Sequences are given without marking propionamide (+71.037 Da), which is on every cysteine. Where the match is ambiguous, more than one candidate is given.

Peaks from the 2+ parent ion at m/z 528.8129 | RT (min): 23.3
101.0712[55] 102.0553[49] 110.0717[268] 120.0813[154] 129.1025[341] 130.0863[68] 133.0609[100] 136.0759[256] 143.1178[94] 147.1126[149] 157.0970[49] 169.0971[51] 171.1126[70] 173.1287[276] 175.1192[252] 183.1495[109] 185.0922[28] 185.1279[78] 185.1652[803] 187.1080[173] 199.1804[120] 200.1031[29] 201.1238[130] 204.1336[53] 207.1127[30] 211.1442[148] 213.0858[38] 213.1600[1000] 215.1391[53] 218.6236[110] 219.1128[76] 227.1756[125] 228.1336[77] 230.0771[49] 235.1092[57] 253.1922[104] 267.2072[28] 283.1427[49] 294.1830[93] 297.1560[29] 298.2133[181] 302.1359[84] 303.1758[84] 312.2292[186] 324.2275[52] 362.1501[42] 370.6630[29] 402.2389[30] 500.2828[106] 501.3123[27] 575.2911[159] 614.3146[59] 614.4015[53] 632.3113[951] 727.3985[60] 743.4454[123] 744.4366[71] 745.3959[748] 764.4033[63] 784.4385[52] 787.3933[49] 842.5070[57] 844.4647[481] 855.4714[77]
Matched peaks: 101.0712 imm Q | 143.1178 IG-CO internal | 171.1126 IG internal | 175.1192 y1 | 185.1652 a2 | 213.1600 b2 | 228.1336 IGG internal | 303.1758 y3 | 312.2292 b3 | 575.2911 y6 | 632.3113 y7 | 745.3959 y8 | 844.4647 y9
Matches:
* VLVIGGSQGAR [99%]
Molecular formula: C45H81N15O14
Share of listed intensity explained: 51%
Bond coverage: 6 of 10
Measured neutral mass: 1055.611 Da

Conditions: Protease for the digest: trypsin. Instrument for these spectra: Q Exactive.